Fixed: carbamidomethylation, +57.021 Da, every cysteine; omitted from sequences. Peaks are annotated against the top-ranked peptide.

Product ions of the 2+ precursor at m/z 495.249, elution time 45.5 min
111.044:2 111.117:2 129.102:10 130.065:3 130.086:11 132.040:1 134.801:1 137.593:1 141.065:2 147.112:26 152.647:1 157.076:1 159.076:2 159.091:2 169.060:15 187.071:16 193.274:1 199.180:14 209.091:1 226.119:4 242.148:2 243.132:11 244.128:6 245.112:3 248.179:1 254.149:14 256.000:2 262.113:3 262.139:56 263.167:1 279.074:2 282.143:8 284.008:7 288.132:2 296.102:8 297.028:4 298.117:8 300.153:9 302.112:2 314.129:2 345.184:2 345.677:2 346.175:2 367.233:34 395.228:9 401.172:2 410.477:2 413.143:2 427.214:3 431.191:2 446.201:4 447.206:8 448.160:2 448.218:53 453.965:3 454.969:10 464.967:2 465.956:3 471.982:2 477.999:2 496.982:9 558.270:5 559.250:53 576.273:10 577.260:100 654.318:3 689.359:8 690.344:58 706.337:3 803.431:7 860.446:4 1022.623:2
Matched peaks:
y1 +K 147.11
y2 +D 262.14
y3 +W 448.22
y4 +Q(+0.98) 577.26
y5 +I 690.34
y5²⁺ 345.68
y6 +L 803.43
y7 +G 860.45
b2 +EG 187.07
b3 +L 300.15
y1-H2O 129.10
y1-NH3 130.09
y2-H2O 244.13
y2-NH3 245.11
y3-NH3 431.19
y4-H2O 559.25
b2-H2O 169.06
b3-H2O 282.14
b4-H2O 395.23
a2 159.08
IQ(+0.98) internal 243.13
WD internal 302.11
imm(W) 159.09
Suggested sequence: EGLIQ(+0.98)WDK
Conf.: very high, 99%
PTMs: deamidation on Q5; Elemental formula: C45H68N10O15; Theoretical neutral mass: 988.4866 Da; Share of listed intensity explained: 68%; Cleavages seen: 7 of 7; From protein: Cell surface A33 antigen (GPA33, Q99795); Measured neutral mass: 988.483 Da; Stretches of unproven order: none

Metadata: This one is from Homo sapiens. Protease: trypsin. The spectra were recorded with HCD fragmentation.